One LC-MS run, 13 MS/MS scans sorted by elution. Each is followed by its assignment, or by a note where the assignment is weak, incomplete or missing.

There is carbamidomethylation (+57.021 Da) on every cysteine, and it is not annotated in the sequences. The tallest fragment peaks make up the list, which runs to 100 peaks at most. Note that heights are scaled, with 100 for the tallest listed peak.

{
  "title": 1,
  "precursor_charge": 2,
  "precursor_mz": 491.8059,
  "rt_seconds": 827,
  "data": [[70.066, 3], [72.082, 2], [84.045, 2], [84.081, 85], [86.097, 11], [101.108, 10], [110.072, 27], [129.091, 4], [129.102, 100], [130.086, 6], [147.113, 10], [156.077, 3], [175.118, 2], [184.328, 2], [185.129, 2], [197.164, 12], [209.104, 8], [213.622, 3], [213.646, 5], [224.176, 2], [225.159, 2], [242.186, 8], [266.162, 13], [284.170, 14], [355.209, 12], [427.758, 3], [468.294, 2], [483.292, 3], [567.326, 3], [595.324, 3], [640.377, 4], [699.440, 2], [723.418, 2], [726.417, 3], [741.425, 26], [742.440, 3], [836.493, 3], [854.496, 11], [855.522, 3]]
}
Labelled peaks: 147.11: y1 +K, 284.17: y2 +H, 741.43: y7, 427.76: y8^2 +L, 242.19: b2 +KL, 699.44: b7, 836.49: b8 +H, 129.10: y1-H2O, 130.09: y1-NH3, 266.16: y2-H2O, 723.42: y7-H2O, 224.18: b2-H2O, 225.16: b2-NH3, 101.11: a1, 483.29: precursor-NH3^2, 84.08: imm. K-NH3, 86.10: imm. L/I, 110.07: imm. H
Likeliest peptide: KLATLATHK
Estimated probability: 75%
Could also be: anything else (confidence 25%)
Observed mass: 981.597 Da

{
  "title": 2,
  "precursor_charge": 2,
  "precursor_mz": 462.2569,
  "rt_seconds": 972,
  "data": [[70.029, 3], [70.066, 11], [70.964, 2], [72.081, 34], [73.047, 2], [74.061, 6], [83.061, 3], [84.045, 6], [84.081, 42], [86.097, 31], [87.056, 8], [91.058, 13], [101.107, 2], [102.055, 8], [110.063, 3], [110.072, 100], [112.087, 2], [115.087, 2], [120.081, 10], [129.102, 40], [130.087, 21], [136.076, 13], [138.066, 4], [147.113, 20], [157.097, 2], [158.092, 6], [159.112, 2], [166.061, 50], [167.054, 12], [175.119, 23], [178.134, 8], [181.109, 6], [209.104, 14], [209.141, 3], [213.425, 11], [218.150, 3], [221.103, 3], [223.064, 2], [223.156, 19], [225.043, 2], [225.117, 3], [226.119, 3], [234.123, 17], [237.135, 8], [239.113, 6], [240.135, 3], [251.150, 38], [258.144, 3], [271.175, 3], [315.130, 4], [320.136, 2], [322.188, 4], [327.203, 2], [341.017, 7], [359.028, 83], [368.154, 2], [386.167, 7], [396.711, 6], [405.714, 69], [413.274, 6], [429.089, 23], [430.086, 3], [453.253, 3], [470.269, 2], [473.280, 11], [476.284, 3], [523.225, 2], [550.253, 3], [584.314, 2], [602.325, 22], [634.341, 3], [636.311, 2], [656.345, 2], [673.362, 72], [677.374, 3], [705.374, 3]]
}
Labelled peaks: 175.12: y1 +R, 473.28: y4 +NAI, 602.33: y5 +E, 673.36: y6 +A, 405.71: y7^2 +H, 251.15: b2 +IH, 322.19: b3 +A, 226.12: b4^2 +E, 636.31: b6 +NA, 158.09: y1-NH3, 271.18: y2-NH3, 584.31: y5-H2O, 396.71: y7-H2O^2, 223.16: a2, 453.25: precursor-H2O^2, 181.11: HA-CO internal, 209.10: HA internal, 315.13: AEN internal, 386.17: AENA internal, 84.05: imm. E-H2O, 86.10: imm. L/I, 87.06: imm. N, 102.06: imm. E, 110.07: imm. H, 112.09: imm. R-NH3
Likeliest peptide: IHAENAIR
Estimated probability: 90%
Could also be: none
Backbone bonds with an ion: 6 of 7
Organism: Dreissena polymorpha
Observed mass: 922.499 Da

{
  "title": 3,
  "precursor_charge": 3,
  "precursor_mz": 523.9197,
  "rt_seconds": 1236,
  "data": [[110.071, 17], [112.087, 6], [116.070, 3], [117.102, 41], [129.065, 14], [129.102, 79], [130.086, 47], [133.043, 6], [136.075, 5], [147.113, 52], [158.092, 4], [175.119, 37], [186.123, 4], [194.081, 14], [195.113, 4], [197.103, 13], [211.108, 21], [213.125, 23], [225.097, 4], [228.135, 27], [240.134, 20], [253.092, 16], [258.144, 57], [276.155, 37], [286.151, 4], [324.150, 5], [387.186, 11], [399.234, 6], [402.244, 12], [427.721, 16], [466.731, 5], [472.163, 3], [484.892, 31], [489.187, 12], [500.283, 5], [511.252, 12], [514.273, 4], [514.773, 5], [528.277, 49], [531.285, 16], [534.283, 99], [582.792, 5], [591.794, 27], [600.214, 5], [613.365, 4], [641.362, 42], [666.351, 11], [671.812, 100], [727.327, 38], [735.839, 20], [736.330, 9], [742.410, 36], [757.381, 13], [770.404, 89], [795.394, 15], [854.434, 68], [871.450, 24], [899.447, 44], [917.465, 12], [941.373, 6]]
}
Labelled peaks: none
Likeliest peptide: none found
Observed mass: 1568.737 Da

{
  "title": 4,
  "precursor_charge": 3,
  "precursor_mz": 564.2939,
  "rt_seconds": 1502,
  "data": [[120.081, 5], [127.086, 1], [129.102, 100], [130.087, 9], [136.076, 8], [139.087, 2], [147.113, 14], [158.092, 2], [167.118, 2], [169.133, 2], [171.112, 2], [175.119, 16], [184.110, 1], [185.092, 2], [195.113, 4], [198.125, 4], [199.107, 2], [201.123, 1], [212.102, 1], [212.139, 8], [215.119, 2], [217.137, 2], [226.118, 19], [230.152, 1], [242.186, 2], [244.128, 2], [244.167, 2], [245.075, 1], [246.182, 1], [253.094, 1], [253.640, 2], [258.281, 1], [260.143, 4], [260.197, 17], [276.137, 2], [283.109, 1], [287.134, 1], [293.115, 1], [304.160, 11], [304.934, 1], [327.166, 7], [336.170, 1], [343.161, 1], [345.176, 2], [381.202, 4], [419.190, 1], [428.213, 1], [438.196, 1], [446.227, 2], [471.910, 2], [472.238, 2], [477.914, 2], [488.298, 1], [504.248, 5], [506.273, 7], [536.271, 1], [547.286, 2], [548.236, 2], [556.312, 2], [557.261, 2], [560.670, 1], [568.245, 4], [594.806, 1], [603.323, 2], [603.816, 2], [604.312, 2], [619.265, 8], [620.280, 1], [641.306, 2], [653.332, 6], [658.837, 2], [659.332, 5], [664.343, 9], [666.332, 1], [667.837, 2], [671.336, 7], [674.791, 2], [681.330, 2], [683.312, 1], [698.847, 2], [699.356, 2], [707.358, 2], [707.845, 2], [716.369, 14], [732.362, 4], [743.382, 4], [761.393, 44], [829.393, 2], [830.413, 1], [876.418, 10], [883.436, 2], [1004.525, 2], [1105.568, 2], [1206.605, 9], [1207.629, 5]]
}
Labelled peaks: 175.12: y1 +R, 506.27: y4 +PFS, 253.64: y4^2, 664.34: y6 +TG, 761.39: y7 +P, 381.20: y7^2, 876.42: y8 +D, 1004.53: y9 +K, 1105.57: y10 +T, 1206.61: y11 +T, 603.82: y11^2, 667.84: y12^2 +Q, 716.37: y13^2 +P, 477.91: y13^3, 260.14: b2 +MK, 158.09: y1-NH3, 743.38: y7-H2O, 594.81: y11-H2O^2, 658.84: y12-H2O^2, 659.33: y12-NH3^2, 707.36: y13-H2O^2, 707.85: y13-NH3^2, 327.17: PQT internal, 345.18: TKD internal, 428.21: PQTT internal, 446.23: TTKD internal, 556.31: PQTTK internal, 671.34: PQTTKD internal, 120.08: imm. F, 604.31: y11^2+i
Likeliest peptide: MKPQTTKDPTGPFSR
Estimated probability: 99%
Could also be: none
Backbone bonds with an ion: 10 of 14
Organism: Dreissena polymorpha
Observed mass: 1689.860 Da

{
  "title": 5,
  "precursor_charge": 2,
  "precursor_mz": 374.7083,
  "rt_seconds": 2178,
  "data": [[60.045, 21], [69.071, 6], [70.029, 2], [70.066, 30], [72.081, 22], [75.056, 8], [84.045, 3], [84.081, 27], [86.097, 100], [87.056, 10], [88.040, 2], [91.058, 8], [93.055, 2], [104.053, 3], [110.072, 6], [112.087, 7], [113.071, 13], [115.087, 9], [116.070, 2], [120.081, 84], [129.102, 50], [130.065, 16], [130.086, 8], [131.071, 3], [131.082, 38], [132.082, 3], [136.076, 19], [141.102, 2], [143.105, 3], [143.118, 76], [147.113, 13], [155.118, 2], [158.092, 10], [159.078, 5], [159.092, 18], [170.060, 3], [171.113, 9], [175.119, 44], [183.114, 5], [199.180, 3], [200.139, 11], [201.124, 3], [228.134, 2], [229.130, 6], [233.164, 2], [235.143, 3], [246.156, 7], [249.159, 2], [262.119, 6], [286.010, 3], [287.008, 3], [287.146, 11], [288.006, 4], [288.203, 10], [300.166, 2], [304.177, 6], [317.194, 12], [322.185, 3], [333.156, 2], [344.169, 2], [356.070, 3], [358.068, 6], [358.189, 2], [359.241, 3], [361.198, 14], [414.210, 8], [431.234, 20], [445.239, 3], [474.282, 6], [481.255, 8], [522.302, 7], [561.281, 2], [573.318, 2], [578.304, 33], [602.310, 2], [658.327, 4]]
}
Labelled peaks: 175.12: y1 +R, 246.16: y2 +A, 317.19: y3 +A, 431.23: y4 +N, 578.30: y5 +F, 171.11: b2 +GI, 158.09: y1-NH3, 229.13: y2-NH3, 561.28: y5-NH3, 414.21: b4-H2O, 143.12: a2, 262.12: FN internal, 333.16: FNA internal, 86.10: imm. L/I, 87.06: imm. N, 112.09: imm. R-NH3, 120.08: imm. F
Likeliest peptide: GIFNAAR
Estimated probability: 85%
Could also be: anything else (confidence 15%)
Backbone bonds with an ion: 5 of 6
Organism: Dreissena polymorpha
Observed mass: 747.402 Da

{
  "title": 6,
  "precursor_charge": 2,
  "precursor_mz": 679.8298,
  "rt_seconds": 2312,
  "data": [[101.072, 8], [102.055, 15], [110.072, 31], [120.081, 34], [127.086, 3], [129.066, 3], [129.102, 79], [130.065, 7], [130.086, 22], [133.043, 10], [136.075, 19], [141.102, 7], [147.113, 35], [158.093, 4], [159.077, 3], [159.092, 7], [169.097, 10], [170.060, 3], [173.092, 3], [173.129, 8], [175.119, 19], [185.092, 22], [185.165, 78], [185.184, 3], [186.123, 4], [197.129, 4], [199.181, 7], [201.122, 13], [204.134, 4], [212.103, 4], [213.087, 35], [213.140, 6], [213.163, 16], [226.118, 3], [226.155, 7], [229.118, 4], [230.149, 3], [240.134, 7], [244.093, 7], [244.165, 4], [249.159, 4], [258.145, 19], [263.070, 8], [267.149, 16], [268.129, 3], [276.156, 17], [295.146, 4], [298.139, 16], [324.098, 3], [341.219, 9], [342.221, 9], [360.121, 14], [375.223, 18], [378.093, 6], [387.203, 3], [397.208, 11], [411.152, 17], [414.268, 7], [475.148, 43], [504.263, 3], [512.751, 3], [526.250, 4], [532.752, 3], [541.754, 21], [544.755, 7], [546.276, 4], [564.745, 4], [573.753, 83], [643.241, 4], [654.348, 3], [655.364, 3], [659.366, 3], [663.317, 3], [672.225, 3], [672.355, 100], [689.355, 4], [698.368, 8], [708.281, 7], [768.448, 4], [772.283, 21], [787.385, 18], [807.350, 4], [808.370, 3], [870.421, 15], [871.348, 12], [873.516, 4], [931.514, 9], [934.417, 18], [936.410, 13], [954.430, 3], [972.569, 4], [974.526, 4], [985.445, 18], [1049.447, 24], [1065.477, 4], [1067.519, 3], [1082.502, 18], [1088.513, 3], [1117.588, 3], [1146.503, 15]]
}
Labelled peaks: 147.11: y1 +K, 276.16: y2 +E, 375.22: y3 +V, 504.26: y4 +E, 672.36: y6 +PA, 787.39: y7 +D, 934.42: y8 +M[Oxidation], 1049.45: y9 +D, 1146.50: y10 +P, 573.75: y10^2, 213.16: b2 +LV, 129.10: y1-H2O, 130.09: y1-NH3, 258.15: y2-H2O, 654.35: y6-H2O, 870.42: y8-CH4SO, 985.45: y9-CH4SO, 1082.50: y10-CH4SO, 541.75: y10-CH4SO^2, 564.75: y10-H2O^2, 185.17: a2, 298.14: PAE internal, 360.12: PDM[Oxidation] internal, 397.21: PAEV internal, 475.15: PDM[Oxidation]D internal, 526.25: PAEVE internal, 643.24: PDM[Oxidation]DPA internal, 102.06: imm. E
Likeliest peptide: LVPDM[Oxidation]DPAEVEK
Estimated probability: 99%
Could also be: none
Backbone bonds with an ion: 9 of 11
Organism: Dreissena polymorpha
Observed mass: 1357.645 Da

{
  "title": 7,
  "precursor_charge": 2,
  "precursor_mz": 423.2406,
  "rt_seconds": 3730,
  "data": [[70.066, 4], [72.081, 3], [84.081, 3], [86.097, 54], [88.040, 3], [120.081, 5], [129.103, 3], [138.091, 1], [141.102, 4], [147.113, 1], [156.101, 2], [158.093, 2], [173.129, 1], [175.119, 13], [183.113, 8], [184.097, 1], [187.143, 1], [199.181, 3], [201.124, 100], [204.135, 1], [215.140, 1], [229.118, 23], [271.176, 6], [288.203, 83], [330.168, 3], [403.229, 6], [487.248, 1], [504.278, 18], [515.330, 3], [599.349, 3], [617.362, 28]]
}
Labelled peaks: 175.12: y1 +R, 288.20: y2 +I, 403.23: y3 +D, 504.28: y4 +T, 617.36: y5 +L, 229.12: b2 +DL, 158.09: y1-NH3, 271.18: y2-NH3, 487.25: y4-NH3, 599.35: y5-H2O, 88.04: a1, 201.12: a2, 187.14: LT-CO internal, 215.14: LT internal, 330.17: LTD internal, 86.10: imm. L/I
Likeliest peptide: DLLTDIR
Estimated probability: 90%
Could also be: none
Backbone bonds with an ion: 5 of 6
Observed mass: 844.467 Da

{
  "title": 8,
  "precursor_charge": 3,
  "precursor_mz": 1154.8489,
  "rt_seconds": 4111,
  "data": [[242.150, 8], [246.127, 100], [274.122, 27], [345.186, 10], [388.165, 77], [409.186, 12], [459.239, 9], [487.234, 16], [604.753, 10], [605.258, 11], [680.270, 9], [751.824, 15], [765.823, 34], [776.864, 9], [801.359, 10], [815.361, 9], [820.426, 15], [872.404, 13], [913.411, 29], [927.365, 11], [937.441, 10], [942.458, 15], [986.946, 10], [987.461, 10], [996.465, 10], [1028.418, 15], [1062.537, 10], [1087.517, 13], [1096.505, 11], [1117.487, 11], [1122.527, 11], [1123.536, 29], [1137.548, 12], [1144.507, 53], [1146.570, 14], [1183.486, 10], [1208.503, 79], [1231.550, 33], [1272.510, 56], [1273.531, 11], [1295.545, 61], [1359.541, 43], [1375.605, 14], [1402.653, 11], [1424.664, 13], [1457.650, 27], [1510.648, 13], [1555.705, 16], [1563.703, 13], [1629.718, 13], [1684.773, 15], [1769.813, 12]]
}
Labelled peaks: 409.19: y3 +M[Oxidation]SR, 927.37: y8, 1028.42: y9 +T, 1272.51: y11 +PM[Oxidation], 1359.54: y12 +S, 680.27: y12^2, 274.12: b2 +CI, 388.17: b3 +N, 487.23: b4 +V, 765.82: b12^2, 1629.72: b13 +V, 815.36: b13^2, 345.19: y3-CH4SO, 1208.50: y11-CH4SO, 1295.55: y12-CH4SO, 1769.81: y16-CH4SO, 913.41: b15-H2O^2, 986.95: b16-H2O^2, 987.46: b16-NH3^2, 1087.52: b18-NH3^2, 246.13: a2, 459.24: a4
Likeliest peptide: CINVYCQFNHGHVLTFLSPM[Oxidation]TSGCVDM[Oxidation]SR
Estimated probability: 90%
Could also be: none
Backbone bonds with an ion: 10 of 28
Organism: Dreissena polymorpha
Observed mass: 3461.525 Da

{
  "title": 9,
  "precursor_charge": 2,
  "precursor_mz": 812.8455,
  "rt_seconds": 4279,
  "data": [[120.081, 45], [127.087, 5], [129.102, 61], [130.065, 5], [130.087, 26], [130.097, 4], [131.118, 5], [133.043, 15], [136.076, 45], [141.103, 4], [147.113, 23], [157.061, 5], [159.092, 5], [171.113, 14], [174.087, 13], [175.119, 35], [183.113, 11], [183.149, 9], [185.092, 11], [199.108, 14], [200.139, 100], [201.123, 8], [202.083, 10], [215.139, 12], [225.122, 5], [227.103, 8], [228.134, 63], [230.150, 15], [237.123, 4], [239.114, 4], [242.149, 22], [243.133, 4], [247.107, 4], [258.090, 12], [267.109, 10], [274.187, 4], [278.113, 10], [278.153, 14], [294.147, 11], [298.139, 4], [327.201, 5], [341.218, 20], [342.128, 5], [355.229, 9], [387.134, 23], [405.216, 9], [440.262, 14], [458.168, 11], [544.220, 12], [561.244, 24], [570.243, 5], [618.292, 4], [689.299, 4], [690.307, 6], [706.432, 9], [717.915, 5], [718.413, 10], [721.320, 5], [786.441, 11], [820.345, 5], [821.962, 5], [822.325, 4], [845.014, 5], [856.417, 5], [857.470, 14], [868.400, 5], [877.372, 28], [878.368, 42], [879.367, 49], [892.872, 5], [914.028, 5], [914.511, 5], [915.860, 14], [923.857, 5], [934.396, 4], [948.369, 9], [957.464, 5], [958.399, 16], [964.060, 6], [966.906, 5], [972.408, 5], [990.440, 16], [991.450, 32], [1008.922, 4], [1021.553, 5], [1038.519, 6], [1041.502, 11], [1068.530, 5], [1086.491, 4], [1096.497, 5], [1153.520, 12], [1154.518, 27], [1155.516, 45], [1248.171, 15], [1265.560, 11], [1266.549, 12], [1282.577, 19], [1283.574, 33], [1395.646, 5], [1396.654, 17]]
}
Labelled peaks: none
Likeliest peptide: no reliable match
Observed mass: 1623.676 Da
Several fragments fit a peptide of similar m/z: NIIQYLGMQPCER, 2+, precursor 811.39. Ions: 175.12: y1, 228.13: b2, 341.22: b3, 561.24: y4, 689.30: y5, 820.35: y6, 1153.52: y9

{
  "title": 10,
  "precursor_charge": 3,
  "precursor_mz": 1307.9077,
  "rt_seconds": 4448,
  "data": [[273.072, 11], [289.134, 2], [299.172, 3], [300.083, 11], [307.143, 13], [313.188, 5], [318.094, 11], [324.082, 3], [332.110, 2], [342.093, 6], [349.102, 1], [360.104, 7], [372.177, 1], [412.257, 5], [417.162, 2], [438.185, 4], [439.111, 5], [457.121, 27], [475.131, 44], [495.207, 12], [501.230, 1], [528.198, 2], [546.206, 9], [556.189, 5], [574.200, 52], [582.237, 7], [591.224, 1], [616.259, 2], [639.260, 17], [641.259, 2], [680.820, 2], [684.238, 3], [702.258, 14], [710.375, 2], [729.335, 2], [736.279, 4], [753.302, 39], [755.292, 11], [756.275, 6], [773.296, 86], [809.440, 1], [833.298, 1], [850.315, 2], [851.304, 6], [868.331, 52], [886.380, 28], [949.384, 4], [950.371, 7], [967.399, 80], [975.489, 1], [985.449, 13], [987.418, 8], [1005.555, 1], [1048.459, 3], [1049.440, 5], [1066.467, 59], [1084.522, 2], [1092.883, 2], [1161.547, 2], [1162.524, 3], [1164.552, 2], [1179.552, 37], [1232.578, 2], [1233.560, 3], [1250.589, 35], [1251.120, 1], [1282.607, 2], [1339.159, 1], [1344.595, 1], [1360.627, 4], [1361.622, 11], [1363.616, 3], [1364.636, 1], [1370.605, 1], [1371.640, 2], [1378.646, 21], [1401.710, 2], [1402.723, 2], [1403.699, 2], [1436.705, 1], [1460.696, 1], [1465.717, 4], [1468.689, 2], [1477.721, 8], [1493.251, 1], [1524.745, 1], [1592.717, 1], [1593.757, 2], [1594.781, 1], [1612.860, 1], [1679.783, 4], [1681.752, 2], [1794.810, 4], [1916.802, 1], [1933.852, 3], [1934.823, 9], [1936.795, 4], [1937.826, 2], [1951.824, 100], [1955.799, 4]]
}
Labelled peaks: none
Likeliest peptide: none found
Observed mass: 3920.701 Da

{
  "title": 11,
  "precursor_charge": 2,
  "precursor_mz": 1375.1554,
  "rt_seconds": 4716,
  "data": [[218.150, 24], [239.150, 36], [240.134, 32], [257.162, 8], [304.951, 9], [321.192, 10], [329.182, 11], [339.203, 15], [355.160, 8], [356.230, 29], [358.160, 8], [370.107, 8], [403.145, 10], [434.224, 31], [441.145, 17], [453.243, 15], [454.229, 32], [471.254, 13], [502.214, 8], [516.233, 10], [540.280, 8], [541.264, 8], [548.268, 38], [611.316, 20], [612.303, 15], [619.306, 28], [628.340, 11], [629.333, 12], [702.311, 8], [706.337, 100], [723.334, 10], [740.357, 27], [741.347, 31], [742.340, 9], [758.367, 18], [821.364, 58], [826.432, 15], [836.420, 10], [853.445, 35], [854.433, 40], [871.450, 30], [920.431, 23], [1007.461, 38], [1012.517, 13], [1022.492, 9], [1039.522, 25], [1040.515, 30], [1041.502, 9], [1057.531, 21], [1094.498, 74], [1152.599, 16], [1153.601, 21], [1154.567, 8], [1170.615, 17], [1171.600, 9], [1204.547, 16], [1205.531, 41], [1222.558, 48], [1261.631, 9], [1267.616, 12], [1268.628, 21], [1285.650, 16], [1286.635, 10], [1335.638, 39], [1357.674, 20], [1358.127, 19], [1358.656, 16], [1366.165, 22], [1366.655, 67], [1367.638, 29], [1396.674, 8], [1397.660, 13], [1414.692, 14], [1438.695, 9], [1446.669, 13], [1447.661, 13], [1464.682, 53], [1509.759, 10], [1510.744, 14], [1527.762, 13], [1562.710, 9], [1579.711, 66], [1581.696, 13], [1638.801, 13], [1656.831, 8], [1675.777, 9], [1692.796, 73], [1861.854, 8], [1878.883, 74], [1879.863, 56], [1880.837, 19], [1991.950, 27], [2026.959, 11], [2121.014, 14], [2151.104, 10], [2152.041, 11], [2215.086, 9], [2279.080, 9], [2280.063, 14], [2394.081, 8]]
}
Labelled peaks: 218.15: y2 +AK, 434.22: y4 +SE, 548.27: y5 +N, 619.31: y6 +A, 706.34: y7 +S, 821.36: y8 +D, 920.43: y9 +V, 1007.46: y10 +S, 1094.50: y11 +S, 1222.56: y12 +Q, 1335.64: y13 +I, 1464.68: y14 +E, 1579.71: y15 +D, 1692.80: y16 +L, 1878.88: y17 +W, 1991.95: y18 +L, 2121.01: y19 +E, 2279.08: y21 +SA, 2394.08: y22 +D, 257.16: b2 +QK, 356.23: b3 +V, 471.25: b4 +D, 629.33: b6 +SA, 758.37: b7 +E, 871.45: b8 +L, 1057.53: b9 +W, 1170.62: b10 +L, 1285.65: b11 +D, 1414.69: b12 +E, 1527.76: b13 +I, 1022.49: b18^2, 329.18: y3-H2O, 1204.55: y12-H2O, 1205.53: y12-NH3, 1446.67: y14-H2O, 1447.66: y14-NH3, 1675.78: y16-NH3, 1861.85: y17-NH3, 239.15: b2-H2O, 240.13: b2-NH3, 339.20: b3-NH3, 453.24: b4-H2O, 454.23: b4-NH3, 540.28: b5-H2O, 541.26: b5-NH3, 611.32: b6-H2O, 612.30: b6-NH3, 740.36: b7-H2O, 741.35: b7-NH3, 853.45: b8-H2O, 854.43: b8-NH3, 1039.52: b9-H2O, 1040.52: b9-NH3, 1152.60: b10-H2O, 1153.60: b10-NH3, 1267.62: b11-H2O, 1268.63: b11-NH3, 1396.67: b12-H2O, 1397.66: b12-NH3, 1509.76: b13-H2O, 1510.74: b13-NH3, 1638.80: b14-NH3, 2026.96: b18-NH3, 1366.17: precursor-H2O^2, 1366.66: precursor-NH3^2, 358.16: LDE internal, 403.15: DSAE internal
Likeliest peptide: QKVDSAELWLDEIQSSVDSANSEAK
Estimated probability: 90%
Could also be: none
Backbone bonds with an ion: 20 of 24
Organism: Dreissena polymorpha
Observed mass: 2748.296 Da

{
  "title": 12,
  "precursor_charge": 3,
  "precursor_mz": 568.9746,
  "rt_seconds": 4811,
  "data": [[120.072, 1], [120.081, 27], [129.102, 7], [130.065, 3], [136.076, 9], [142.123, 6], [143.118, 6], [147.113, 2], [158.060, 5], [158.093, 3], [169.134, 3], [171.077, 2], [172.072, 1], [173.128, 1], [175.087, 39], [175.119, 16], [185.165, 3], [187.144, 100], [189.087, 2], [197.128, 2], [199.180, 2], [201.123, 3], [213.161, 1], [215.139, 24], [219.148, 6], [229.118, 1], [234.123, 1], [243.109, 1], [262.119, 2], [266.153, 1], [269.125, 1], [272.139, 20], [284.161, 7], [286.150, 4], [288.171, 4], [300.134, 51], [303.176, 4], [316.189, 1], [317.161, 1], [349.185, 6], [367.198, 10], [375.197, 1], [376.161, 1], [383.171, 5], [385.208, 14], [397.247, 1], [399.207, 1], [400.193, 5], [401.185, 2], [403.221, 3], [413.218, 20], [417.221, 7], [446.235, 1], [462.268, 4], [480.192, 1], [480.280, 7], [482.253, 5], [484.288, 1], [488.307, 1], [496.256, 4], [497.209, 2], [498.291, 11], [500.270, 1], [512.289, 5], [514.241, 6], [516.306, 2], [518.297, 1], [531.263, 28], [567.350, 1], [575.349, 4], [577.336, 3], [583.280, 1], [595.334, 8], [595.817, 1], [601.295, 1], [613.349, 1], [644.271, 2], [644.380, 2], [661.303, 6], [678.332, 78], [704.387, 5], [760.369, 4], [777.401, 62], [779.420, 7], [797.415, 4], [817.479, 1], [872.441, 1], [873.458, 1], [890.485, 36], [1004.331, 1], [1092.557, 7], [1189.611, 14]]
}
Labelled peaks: none
Likeliest peptide: no peptide assigned
Observed mass: 1703.902 Da

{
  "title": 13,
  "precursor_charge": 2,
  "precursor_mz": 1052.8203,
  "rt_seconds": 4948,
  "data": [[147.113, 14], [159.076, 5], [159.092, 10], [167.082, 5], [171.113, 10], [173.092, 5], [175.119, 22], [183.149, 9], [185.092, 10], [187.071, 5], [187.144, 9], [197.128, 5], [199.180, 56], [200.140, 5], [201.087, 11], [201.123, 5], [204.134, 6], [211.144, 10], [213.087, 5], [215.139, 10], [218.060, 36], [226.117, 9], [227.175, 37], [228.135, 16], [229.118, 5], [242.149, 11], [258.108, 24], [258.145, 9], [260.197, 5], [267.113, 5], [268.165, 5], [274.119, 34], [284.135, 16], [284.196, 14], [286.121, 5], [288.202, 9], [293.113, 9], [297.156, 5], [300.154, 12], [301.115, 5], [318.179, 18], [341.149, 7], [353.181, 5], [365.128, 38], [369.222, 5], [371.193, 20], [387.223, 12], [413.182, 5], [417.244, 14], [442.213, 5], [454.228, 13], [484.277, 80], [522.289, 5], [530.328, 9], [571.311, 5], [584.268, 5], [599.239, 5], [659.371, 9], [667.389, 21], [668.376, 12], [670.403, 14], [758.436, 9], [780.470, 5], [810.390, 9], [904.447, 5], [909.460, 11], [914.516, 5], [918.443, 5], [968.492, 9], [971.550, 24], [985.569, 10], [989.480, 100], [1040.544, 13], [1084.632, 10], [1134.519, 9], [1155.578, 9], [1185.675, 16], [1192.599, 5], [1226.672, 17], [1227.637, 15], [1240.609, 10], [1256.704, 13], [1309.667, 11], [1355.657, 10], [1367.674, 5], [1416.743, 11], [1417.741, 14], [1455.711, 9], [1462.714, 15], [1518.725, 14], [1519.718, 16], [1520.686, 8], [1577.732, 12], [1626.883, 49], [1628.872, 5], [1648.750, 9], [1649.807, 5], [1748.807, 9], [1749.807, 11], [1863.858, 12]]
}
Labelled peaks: none
Likeliest peptide: none found
Observed mass: 2103.626 Da

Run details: Organism(s): Dreissena polymorpha. Peptides were produced with trypsin as the protease. The spectra were recorded on Q Exactive.